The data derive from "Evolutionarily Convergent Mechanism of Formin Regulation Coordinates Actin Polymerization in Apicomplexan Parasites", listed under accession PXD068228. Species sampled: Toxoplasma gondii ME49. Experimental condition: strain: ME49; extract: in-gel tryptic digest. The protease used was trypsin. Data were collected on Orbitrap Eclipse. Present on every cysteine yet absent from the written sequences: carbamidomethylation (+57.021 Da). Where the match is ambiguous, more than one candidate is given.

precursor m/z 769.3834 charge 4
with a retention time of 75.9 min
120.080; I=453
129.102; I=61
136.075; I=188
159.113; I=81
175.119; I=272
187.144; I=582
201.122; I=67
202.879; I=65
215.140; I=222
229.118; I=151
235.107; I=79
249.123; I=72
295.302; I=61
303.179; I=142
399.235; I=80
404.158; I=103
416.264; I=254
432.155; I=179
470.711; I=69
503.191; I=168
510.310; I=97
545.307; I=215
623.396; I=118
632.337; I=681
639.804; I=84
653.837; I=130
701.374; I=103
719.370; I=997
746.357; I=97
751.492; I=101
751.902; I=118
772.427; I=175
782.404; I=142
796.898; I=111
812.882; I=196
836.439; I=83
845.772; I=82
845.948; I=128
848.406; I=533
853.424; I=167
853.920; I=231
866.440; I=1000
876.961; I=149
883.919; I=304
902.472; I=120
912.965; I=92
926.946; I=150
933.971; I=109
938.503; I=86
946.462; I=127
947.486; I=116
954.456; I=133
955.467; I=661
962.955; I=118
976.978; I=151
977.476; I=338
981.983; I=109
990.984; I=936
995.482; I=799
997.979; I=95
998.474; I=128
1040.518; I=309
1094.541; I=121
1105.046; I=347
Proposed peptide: TIAPTTHEATFQHGVNFGAVEFSSEIQR
Confidence in the match: 90%
Alternative assignments: none close
Monoisotopic mass: 3073.4894 Da; Intensity explained: 65%; Cleavages seen: 12 of 27; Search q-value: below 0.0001; Neutral mass: 3073.504 Da; Stretches of unproven order: T1-I2, A3-N16, F17-G18
Peak identities: 120.08 is immonium F | 175.12 is y1+ | 187.14 is a2+ | 201.12 is int(VE-CO) | 215.14 is b2+ | 229.12 is int(VE) | 235.11 is int(FS) | 249.12 is int(TF) | 303.18 is y2+ | 399.24 is y3-NH3+ | 416.26 is y3+ | 545.31 is y4+ | 632.34 is y5+ | 719.37 is y6+ | 853.42 is b16++ | 853.92 is b16++ isotope | 866.44 is y7+ | 946.46 is b18-H2O++ | 955.47 is b18++ | 977.48 is y8-H2O+ | 981.98 is b19-H2O++ | 990.98 is b19++ | 995.48 is y8+ | 1040.52 is b20++ | 1094.54 is y9+ | 1105.05 is b21++